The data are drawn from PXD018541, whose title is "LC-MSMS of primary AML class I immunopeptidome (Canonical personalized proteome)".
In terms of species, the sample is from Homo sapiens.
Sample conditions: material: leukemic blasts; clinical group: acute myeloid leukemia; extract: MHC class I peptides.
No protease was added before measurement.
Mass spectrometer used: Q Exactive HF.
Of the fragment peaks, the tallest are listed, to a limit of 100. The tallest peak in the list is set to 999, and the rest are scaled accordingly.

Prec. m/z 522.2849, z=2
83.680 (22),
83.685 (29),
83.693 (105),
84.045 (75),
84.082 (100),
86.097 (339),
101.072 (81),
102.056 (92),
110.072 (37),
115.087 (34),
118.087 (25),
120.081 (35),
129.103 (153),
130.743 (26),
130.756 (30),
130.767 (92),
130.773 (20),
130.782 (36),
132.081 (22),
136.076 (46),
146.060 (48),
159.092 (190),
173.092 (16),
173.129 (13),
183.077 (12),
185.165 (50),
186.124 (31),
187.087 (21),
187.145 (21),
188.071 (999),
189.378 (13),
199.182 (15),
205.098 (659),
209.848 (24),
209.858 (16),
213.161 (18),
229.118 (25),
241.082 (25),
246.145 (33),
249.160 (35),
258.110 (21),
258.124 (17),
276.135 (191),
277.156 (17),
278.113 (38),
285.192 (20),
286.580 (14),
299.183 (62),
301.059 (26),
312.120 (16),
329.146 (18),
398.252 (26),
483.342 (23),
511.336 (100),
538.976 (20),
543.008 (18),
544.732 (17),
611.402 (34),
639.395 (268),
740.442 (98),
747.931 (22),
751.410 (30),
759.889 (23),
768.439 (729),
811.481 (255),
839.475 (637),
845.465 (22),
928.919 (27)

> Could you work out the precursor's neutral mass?
Take the m/z, subtract 1.00728, multiply what remains by 2, and you get 1042.555 Da.

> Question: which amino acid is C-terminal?
Tryptophan (W).

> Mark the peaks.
[(84.045, "imm E-H2O"), (86.097, "imm L/I"), (101.072, "imm Q"), (102.056, "imm E"), (115.087, "a2"), (159.092, "imm W"), (185.165, "int VL-CO"), (187.087, "y1-H2O"), (205.098, "y1"), (213.161, "int VL"), (258.110, "int QE"), (258.124, "y2-H2O"), (276.135, "y2"), (299.183, "b3"), (329.146, "int QEA"), (398.252, "b4"), (483.342, "a5"), (511.336, "b5"), (611.402, "a6"), (639.395, "b6"), (740.442, "a7"), (751.410, "b7-NH3"), (768.439, "b7"), (811.481, "a8"), (839.475, "b8")]

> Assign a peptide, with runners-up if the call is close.
AARVLQEAW
How sure: 0.99

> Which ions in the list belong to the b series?
b3, b4, b5, b6, b7 and b8.